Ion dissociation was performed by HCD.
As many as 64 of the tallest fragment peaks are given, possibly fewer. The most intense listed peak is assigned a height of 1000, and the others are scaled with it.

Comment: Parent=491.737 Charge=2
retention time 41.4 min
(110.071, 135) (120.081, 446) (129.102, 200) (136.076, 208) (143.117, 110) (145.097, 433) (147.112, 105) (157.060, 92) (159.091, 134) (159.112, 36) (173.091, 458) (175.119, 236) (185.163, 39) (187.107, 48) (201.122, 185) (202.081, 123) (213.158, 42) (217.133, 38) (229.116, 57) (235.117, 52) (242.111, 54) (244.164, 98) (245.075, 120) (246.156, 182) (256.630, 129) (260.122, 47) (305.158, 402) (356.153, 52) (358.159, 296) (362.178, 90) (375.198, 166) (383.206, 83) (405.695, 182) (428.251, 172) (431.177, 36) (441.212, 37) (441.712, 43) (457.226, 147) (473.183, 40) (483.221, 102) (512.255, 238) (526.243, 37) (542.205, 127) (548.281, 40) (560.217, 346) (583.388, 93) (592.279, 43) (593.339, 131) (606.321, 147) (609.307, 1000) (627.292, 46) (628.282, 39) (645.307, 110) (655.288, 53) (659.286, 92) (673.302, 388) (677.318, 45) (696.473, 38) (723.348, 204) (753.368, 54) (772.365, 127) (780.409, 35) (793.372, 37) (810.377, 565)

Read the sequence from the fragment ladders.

The precursor has m/z 491.737 and charge 2+, which gives a neutral mass of 981.459 Da.

y ions read from the C-terminal end; the starting point is water plus a proton (19.018):
y1 175.119: +156.101 = R
y2 246.156: +71.037 = A
y3 375.198: +129.042 = E
y4 512.255: +137.057 = H
y5 609.307: +97.052 = P
y6 723.348: +114.041 = N
y7 810.377: +87.029 = S
Intact peptide (MH+) less the final y ion: 172.09 = tentatively A + T, order unknown

Stepping through the b ions from the N-terminus, beginning from a proton (1.007):
b2 173.091: +172.084 = tentatively A + T, order unknown
b3 260.122: +87.031 = S

Result: <172.084>SNPHEAR, incomplete where a mass is shown.

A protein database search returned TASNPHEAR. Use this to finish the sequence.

Gap 172.084 -> TA (172.085)
Peptide mass: 981.463 Da (calculated).

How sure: 0.99
Annotated peaks: 110.071 (H immonium); 145.097 (a2); 173.091 (b2); 175.119 (y1); 202.081 (internal SN); 235.117 (internal PH); 242.111 (b3-18); 246.156 (y2); 256.630 (y4^2+); 260.122 (b3); 305.158 (y5^2+); 356.153 (b4-18); 362.178 (y6^2+); 375.198 (y3); 405.695 (y7^2+); 441.212 (y8^2+); 483.221 (precursor-17^2+); 512.255 (y4); 592.279 (y5-17); 609.307 (y5); 723.348 (y6); 810.377 (y7)